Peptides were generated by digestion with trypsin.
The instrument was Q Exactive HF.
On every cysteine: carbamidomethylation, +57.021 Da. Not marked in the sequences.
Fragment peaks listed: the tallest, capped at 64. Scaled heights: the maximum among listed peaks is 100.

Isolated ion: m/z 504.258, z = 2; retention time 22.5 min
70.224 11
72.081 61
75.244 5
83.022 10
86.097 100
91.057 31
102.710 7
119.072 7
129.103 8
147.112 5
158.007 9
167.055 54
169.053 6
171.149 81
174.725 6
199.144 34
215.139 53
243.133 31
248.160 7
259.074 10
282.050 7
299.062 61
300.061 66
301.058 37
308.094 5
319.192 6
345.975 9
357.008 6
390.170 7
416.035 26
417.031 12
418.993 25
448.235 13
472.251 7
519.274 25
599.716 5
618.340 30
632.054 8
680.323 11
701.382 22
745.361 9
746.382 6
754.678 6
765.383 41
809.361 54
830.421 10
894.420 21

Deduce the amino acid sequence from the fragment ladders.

For precursor m/z 504.258 and charge 2+: neutral mass 1006.501 Da.

y series, read from the C-terminus, starting from water plus a proton (19.018):
y1 147.112: +128.094 = K
y2 248.160: +101.048 = T
y3 319.192: +71.032 = A
y4 448.235: +129.043 = E
y5 519.274: +71.039 = A
y6 618.340: +99.066 = V
y7 765.383: +147.043 = M(+15.99)
y8 894.420: +129.037 = E
Gap from the last y ion to MH+: 113.09 = L/I

b ions, from the N-terminus, starting at a proton (1.007):
b2 243.133: +242.126 = possibly E + L/I, or K + N (order not shown)
b3 390.170: +147.037 = M(+15.99)

The assignment is IEM[Oxidation]VAEATK, and calculation gives its mass as 1006.500 Da. Caveat: nothing in these steps tells L from I.

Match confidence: 99%
Assignments:
86.097: imm(L/I)
72.081: imm(V)
215.139: a2
765.383: y7
243.133: b2
618.340: y6
519.274: y5
701.382: y7-64
894.420: y8
448.235: y4
830.421: y8-64
129.103: y1-18
248.160: y2
390.170: b3
319.192: y3
147.112: y1